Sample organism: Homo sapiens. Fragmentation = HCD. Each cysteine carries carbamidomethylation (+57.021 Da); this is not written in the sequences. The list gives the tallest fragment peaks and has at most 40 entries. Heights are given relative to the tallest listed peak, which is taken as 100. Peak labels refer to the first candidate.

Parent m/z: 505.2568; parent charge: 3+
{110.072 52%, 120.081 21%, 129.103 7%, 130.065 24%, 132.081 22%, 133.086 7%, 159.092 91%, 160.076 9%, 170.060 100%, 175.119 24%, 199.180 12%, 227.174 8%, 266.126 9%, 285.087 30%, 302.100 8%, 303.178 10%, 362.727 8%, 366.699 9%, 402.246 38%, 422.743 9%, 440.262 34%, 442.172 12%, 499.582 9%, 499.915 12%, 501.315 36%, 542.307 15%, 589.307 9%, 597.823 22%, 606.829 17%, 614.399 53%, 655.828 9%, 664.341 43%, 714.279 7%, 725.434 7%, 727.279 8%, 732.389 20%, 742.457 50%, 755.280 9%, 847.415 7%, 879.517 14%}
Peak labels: y1 +R at 175.119 | y2 +Q at 303.178 | y3 +V at 402.246 | y4 +V at 501.315 | y5 +L at 614.399 | y6 +Q at 742.457 | y7 +H at 879.517 | y7 2+ at 440.262 | y9 2+ +GF at 542.307 | y10 2+ +E at 606.829 | y11 2+ +D at 664.341 | y6-NH3 at 725.434 | y10-H2O 2+ at 597.823 | y11-NH3 2+ at 655.828 | b7-NH3 2+ at 442.172 | p-NH3 3+ at 499.582 | int. HQ at 266.126 | int. DEG at 302.100 | immonium H at 110.072 | immonium F at 120.081 | immonium W at 159.092 | p-NH3 3+ isotope at 499.915
ID: WDEGFHQLVVQR 99%
Error: +0.8 ppm
Bonds covered: 10 of 11
Organism: Homo sapiens